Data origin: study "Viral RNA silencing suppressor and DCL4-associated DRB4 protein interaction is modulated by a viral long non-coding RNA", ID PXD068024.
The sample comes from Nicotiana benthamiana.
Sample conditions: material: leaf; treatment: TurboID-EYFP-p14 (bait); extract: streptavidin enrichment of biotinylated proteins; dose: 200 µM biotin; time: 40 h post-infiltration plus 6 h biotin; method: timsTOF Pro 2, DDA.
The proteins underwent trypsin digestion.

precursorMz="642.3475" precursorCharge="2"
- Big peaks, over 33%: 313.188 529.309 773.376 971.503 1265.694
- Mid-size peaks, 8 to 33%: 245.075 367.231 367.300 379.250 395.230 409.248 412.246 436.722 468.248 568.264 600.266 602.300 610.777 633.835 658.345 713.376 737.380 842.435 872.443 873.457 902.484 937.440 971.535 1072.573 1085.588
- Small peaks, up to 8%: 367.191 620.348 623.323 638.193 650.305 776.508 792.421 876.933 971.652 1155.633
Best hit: QAIVVDEPGVTR
Estimated probability: 0.99
Mass error: -6.0 ppm | Share of listed intensity explained: 44% | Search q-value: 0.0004 | Protein: GTPase Der (YphC, R4N342) | Protein positions: 173-184 | Neutral mass: 1282.680 Da | Order taken from the database: A2-I3, P8-R12
Explained peaks: 245.075 = internal DE; 313.188 = b3; 395.230 = b4-NH3; 436.722 = y8²⁺; 529.309 = y5; 633.835 = p-NH3²⁺; 658.345 = y6; 737.380 = b7-H2O; 773.376 = y7; 872.443 = y8; 971.503 = y9; 1155.633 = y11